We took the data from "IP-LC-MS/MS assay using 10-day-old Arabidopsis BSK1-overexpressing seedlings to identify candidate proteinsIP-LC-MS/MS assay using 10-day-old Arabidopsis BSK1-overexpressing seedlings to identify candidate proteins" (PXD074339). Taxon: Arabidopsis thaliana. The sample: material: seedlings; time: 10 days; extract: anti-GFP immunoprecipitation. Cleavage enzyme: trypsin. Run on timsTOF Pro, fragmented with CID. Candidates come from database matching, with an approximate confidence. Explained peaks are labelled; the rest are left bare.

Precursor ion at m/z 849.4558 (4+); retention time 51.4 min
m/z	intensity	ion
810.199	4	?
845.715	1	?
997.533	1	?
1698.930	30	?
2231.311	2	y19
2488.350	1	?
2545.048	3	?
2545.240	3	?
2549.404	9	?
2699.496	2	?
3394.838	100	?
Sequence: ASHDSAKPPGSEPILFRQPTAGLQFQQVFLK [0.60] / another sequence or form [0.40]